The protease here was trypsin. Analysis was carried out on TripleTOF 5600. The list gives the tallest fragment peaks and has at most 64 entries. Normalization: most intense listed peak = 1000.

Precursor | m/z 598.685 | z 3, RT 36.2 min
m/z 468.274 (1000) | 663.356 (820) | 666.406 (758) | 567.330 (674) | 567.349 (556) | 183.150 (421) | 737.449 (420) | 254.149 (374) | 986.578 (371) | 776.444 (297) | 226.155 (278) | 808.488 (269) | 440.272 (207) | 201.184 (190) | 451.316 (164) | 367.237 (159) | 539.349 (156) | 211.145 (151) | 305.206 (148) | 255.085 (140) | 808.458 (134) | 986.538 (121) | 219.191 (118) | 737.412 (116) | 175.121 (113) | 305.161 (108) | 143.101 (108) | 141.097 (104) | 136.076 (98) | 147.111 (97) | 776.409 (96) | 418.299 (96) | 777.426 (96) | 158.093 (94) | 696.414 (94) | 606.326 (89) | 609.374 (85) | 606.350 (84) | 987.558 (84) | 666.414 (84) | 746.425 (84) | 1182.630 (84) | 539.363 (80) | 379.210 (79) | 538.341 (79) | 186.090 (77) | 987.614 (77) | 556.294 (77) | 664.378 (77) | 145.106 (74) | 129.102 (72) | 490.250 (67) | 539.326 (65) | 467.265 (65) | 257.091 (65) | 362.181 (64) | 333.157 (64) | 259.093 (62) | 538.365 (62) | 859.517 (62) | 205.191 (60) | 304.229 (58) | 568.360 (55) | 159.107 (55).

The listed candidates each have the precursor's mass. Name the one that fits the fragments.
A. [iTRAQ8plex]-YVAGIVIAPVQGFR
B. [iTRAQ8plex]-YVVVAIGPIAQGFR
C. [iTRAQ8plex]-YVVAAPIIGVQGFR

Choice C ([iTRAQ8plex]-YVVAAPIIGVQGFR).

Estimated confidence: 99%
Assignments:
136.076 → imm(Y)
158.093 → y1-NH3+
175.121 → y1+
183.150 → internal PI-CO
211.145 → internal PI
305.161 → y2-NH3+
333.157 → internal QGF
362.181 → y3-NH3+
379.210 → y3+
468.274 → b1+
490.250 → y4-NH3+
539.349 → a2+
567.349 → b2+
606.326 → y5+
663.356 → y6+
666.414 → b3+
737.449 → b4+
776.444 → y7+
808.488 → b5+
986.578 → y9+